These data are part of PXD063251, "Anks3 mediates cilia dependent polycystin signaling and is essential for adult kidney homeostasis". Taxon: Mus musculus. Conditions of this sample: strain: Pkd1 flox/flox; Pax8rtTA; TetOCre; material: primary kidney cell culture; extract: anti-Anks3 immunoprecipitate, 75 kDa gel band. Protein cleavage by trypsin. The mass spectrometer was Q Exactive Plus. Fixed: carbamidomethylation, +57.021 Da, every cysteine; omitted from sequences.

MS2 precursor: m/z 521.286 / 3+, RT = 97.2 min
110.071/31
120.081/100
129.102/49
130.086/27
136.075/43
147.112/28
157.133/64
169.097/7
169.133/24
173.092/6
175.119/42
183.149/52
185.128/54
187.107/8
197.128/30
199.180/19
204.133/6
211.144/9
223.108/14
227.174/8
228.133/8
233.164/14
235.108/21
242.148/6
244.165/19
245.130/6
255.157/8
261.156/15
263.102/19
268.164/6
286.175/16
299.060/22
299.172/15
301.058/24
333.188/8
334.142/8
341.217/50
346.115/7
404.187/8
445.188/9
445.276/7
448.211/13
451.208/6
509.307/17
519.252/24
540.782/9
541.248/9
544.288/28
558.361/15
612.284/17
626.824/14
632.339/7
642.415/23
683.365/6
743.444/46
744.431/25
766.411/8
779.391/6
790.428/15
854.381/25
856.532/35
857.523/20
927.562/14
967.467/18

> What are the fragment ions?
175.119 y1 +R, 404.187 y3 +ND, 541.248 y4 +H, 612.284 y5 +A, 854.381 y7 +NQ, 967.467 y8 +L, 540.782 y9^2 +L, 626.824 y11^2 +TA, 683.365 y12^2 +L, 197.128 b2 +VP, 169.133 a2, 110.071 immonium H

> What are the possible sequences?
VPLTALLNQAHNDR
Probability: 0.99
Other candidates: none in contention

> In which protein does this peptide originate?
TRIO and F-actin-binding protein (Triobp, Q99KW3), residues 1694 to 1707.

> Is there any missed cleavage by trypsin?
No missed sites.

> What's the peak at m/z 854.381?
Ion: y7. m/z: 854.381. Corresponds to the last 7 residues (NQAHNDR), charge 1+.

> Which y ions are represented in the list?
y1, y3, y4, y5, y7, y8, y9, y11 and y12.